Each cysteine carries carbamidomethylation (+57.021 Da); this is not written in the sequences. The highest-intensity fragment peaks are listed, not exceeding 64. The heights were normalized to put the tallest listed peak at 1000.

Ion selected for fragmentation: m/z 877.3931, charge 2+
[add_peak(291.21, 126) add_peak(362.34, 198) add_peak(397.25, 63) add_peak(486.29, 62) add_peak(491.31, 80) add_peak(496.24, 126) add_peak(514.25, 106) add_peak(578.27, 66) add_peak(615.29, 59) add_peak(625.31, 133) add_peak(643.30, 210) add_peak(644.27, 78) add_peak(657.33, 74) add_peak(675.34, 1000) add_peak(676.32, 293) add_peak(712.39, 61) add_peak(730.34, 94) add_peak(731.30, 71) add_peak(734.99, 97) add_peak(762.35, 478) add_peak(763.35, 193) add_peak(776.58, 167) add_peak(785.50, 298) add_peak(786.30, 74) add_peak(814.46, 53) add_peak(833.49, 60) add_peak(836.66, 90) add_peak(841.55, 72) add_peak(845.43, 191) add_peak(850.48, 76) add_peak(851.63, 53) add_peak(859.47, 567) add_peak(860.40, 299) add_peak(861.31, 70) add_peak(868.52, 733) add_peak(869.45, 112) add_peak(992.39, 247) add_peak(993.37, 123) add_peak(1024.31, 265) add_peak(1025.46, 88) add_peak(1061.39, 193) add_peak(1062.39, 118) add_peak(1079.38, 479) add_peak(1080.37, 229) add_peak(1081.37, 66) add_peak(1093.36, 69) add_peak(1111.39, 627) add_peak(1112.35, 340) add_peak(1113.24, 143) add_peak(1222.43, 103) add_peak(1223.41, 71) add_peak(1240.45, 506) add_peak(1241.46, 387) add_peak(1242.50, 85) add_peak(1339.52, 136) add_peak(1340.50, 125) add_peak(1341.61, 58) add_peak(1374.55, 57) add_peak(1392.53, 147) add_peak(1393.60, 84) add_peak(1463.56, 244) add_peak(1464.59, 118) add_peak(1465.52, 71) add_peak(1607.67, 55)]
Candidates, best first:
* ALTEVESM(ox)DSPSEAGSK | 99%
PTMs: oxidation on M8; Calculated mass: 1752.7724 Da; Precursor mass error: -0.4 ppm; Intensity explained: 79%; Measured neutral mass: 1752.772 Da
What each peak is: 291.21: y3, 362.34: y4, 397.25: b4-H2O, 486.29: a5, 491.31: y5, 496.24: b5-H2O, 514.25: b5, 578.27: y6, 615.29: a6, 625.31: b6-H2O, 643.30: b6, 644.27: b6 M+1, 657.33: y7-H2O, 675.34: y7, 676.32: y7 M+1, 712.39: b7-H2O, 730.34: b7, 734.99: y14(2+), 762.35: y8, 763.35: y8 M+1, 785.50: y15(2+), 868.52: prec-H2O(2+), 992.39: b9, 993.37: b9 M+1, 1024.31: y10, 1025.46: y10 M+1, 1061.39: b10-H2O, 1062.39: b10-H2O M+1, 1079.38: b10, 1080.37: b10 M+1, 1093.36: y11-H2O, 1111.39: y11, 1112.35: y11 M+1, 1222.43: y12-H2O, 1240.45: y12, 1241.46: y12 M+1, 1339.52: y13, 1340.50: y13 M+1, 1374.55: b13-H2O, 1392.53: b13, 1393.60: b13 M+1, 1463.56: b14, 1464.59: b14 M+1, 1607.67: b16

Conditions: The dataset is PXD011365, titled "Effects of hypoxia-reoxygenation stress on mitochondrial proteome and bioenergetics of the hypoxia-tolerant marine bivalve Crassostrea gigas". Organism: Magallana gigas. Recorded for this sample: material: gill mitochondria; extract: phosphoprotein-enriched mitochondrial proteins. Peptides were produced with trypsin as the protease. Low-resolution MS/MS; allow 0.5 m/z on fragment masses.